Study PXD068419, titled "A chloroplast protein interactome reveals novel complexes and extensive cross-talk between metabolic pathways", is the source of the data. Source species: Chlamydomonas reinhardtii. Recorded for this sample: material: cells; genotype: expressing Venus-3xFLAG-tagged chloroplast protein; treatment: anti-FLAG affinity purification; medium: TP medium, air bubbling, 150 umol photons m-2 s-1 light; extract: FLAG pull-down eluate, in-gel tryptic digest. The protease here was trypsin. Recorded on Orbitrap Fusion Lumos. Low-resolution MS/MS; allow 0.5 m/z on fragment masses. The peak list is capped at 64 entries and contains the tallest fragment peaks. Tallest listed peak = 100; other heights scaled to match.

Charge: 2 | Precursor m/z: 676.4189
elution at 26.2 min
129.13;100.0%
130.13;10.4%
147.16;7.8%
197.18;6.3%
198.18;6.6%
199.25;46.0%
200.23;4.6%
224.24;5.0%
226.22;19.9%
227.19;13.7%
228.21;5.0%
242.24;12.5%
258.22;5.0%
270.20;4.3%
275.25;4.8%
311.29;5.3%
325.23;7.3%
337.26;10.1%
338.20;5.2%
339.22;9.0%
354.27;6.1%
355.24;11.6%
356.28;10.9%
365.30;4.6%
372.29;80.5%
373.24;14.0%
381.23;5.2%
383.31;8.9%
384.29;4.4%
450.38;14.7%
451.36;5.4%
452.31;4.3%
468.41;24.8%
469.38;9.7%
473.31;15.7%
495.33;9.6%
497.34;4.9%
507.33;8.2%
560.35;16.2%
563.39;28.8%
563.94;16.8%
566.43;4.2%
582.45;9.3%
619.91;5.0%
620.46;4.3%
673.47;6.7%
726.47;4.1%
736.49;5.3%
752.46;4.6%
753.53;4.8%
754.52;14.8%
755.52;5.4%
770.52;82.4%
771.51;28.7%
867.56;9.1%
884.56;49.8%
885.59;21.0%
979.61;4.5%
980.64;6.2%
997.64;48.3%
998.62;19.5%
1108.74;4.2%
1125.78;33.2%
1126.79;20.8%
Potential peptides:
1. IIKLNPLSTPQK 99%
PTMs: none
Molecular formula: C62H110N16O17
Theoretical neutral mass: 1350.8235 Da
Share of listed intensity explained: 77%
Observed mass: 1350.823 Da
Fragment assignments: 129.13 y1-18 | 770.52 y7 | 372.29 y3 | 884.56 y8 | 997.64 y9 | 199.25 a2 | 1125.78 y10 | 563.39 y10^2 | 771.51 y7+i | 468.41 b4 | 885.59 y8+i | 1126.79 y10+i | 998.62 y9+i | 560.35 y5 | 473.31 y4 | 450.38 b4-18 | 373.24 y3+i | 227.19 b2 | 355.24 b3 or y3-17 | 337.26 b3-18 or y6^2 | 469.38 b4+i | 582.45 b5 | 867.56 y8-17 | 147.16 y1 | 673.47 y6 | 354.27 y3-18 | 619.91 y11^2 | 258.22 y2-17 | 275.25 y2 | 753.53 y7-17 | 752.46 y7-18 | 979.61 y9-18 | 1108.74 y10-17